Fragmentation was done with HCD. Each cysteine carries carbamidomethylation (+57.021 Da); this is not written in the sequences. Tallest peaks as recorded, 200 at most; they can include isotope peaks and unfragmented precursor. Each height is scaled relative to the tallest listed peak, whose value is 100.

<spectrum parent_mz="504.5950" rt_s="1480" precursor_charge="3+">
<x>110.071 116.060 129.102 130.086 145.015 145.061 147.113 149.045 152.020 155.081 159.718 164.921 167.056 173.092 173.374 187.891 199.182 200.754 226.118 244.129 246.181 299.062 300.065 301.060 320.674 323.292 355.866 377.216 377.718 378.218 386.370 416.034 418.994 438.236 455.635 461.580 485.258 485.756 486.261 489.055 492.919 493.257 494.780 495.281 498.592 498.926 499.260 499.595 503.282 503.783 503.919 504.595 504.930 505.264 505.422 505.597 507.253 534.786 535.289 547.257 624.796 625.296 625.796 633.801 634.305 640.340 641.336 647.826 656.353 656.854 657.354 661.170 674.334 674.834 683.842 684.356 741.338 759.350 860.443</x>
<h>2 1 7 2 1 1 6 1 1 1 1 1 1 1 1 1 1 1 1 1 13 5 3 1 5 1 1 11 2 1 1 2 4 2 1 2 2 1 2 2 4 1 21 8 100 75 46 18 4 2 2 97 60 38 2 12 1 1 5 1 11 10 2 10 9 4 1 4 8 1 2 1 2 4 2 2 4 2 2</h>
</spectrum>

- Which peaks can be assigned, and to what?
  y1	147.113
y2	246.181
y5	640.340
y5^2	320.674
y6^2	377.216
y8^2	485.258
y9^2	534.786
y11^2	656.353
y12^3	461.580
b7	759.350
b11^2	633.801
y1-H2O	129.102
y1-NH3	130.086
y4-NH3	486.261
b7-H2O	741.338
b11-H2O^2	624.796
b12-H2O^2	674.334
a2	173.092
parent-H2O^3	498.592
parent^3	504.595
int(DK)	244.129
immonium H	110.071
y6^2 isotope	377.718
y6^2 2nd isotope	378.218
y8^2 isotope	485.756
parent-H2O^3 isotope	498.926
parent-H2O^3 2nd isotope	499.260
parent-H2O^3 3rd isotope	499.595
parent^3 isotope	504.930
parent^3 2nd isotope	505.264
parent^3 3rd isotope	505.597
b11-H2O^2 isotope	625.296
b11-H2O^2 2nd isotope	625.796
b11^2 isotope	634.305
y11^2 isotope	656.854
y11^2 2nd isotope	657.354

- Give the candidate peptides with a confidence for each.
  EADKVSELHQEVK, probability 0.99